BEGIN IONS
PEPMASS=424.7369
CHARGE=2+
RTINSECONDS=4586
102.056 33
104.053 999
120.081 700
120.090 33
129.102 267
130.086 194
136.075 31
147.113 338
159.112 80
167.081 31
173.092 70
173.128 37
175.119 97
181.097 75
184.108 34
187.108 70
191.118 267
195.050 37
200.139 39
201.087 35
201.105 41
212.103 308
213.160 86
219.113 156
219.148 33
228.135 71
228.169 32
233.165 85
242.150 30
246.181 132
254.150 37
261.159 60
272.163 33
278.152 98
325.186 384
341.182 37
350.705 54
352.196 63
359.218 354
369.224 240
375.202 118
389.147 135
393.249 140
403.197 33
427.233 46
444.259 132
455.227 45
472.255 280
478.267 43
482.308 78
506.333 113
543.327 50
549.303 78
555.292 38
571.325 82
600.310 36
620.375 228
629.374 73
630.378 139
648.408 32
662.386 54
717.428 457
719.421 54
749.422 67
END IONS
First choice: MPNLFVK, very likely, 90%
Mods: none
Formula: C40H65N9O9S
Calculated monoisotopic mass: 847.4626 Da
Precursor mass error: -3.9 ppm
Order taken from the database: none
Fragment ions:
ion	m/z
imm M	104.053
imm F	120.081
y1-H2O	129.102
y1-NH3	130.086
y1	147.113
internal-PN-CO	184.108
internal-NL-CO	200.139
a2	201.105
internal-PN	212.103
internal-NL	228.135
y2-H2O	228.169
internal-LF-CO	233.165
y2	246.181
internal-LF	261.159
internal-PNL	325.186
y6-NH3++	350.705
y6++	359.218
internal-NLF	375.202
y3	393.249
internal-PNLF	472.255
y4	506.333
internal-PNLFV	571.325
y5	620.375
y6	717.428

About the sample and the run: Species sampled: Chlamydomonas reinhardtii. Conditions of this sample: strain: 21gr (CC-1690, mt+); genotype: wild type; material: cilia. Protein digestion was performed with trypsin. MS instrument: Q Exactive HF | fragmentation: HCD.